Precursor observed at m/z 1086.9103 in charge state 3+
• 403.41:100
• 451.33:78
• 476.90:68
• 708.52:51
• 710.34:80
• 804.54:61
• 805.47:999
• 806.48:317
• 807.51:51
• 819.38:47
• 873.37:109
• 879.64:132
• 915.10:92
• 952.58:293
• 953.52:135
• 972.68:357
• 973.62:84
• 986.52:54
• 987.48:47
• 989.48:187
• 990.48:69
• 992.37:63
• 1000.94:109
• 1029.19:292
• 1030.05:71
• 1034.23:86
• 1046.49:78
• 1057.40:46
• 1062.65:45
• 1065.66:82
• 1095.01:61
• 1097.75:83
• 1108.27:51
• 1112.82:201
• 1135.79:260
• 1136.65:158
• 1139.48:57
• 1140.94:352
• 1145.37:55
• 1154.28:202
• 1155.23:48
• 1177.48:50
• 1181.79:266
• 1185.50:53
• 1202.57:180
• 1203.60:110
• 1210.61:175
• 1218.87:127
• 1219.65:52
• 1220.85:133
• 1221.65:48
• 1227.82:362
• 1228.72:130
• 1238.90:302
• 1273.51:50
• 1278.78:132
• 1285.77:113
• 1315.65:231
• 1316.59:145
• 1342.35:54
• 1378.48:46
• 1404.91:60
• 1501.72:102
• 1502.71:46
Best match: YLQTALEGLGGVIDAGGETQGYLFPSGLK(tmtpro), 99%
Modifications: a TMTpro tag on K29 | Theoretical neutral mass: 3257.7144 Da | Matched intensity: 68% | Cleavages seen: 15 of 28 | Protein: Rod outer segment membrane protein 1 (ROM1, Q03395) | Position in protein: 288-316 | Protein's organism: Homo sapiens | Neutral mass: 3257.709 Da
Peak annotations:
• 403.41:100 y(5)²⁺
• 451.33:78 y(1)
• 476.90:68 y(6)²⁺
• 708.52:51 y(4)
• 710.34:80 unknown
• 804.54:61 unknown
• 805.47:999 y(5)
• 806.48:317 y(5) 13C
• 807.51:51 unknown
• 819.38:47 b(7)
• 873.37:109 b(18)²⁺
• 879.64:132 y(14)²⁺
• 915.10:92 y(15)²⁺
• 952.58:293 y(6)
• 953.52:135 y(6) 13C
• 972.68:357 y(16)²⁺
• 973.62:84 unknown
• 986.52:54 unknown
• 987.48:47 unknown
• 989.48:187 b(9)
• 990.48:69 b(9) 13C
• 992.37:63 unknown
• 1000.94:109 unknown
• 1029.19:292 y(17)²⁺
• 1030.05:71 unknown
• 1034.23:86 unknown
• 1046.49:78 b(10)
• 1057.40:46 unknown
• 1062.65:45 unknown
• 1065.66:82 y(7)
• 1095.01:61 unknown
• 1097.75:83 b(22)²⁺
• 1108.27:51 unknown
• 1112.82:201 unknown
• 1135.79:260 y(20)²⁺
• 1136.65:158 unknown
• 1139.48:57 unknown
• 1140.94:352 unknown
• 1145.37:55 unknown
• 1154.28:202 b(23)²⁺
• 1155.23:48 unknown
• 1177.48:50 unknown
• 1181.79:266 unknown
• 1185.50:53 b(12)-NH3
• 1202.57:180 b(12)
• 1203.60:110 b(12) 13C
• 1210.61:175 y(8)-H2O
• 1218.87:127 b(24)-H2O²⁺
• 1219.65:52 unknown
• 1220.85:133 y(22)²⁺
• 1221.65:48 unknown
• 1227.82:362 b(24)²⁺
• 1228.72:130 y(8)
• 1238.90:302 unknown
• 1273.51:50 unknown
• 1278.78:132 unknown
• 1285.77:113 y(9)
• 1315.65:231 b(13)
• 1316.59:145 b(13) 13C
• 1342.35:54 unknown
• 1378.48:46 unknown
• 1404.91:60 b(28)²⁺
• 1501.72:102 b(15)
• 1502.71:46 b(15) 13C

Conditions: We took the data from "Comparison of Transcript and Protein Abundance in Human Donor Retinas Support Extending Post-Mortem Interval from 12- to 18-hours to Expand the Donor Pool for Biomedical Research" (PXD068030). This sample is of Homo sapiens origin. Experimental condition: material: retina (macular punch inferior to fovea); mixed in multiplex: post-mortem interval 12 h and 18 h, 7 donors; fraction: high pH fraction 31% acetonitrile. Enzyme: trypsin. These are CID spectra acquired on Orbitrap Eclipse. Fragment masses are of low resolution, good to about 0.5 m/z.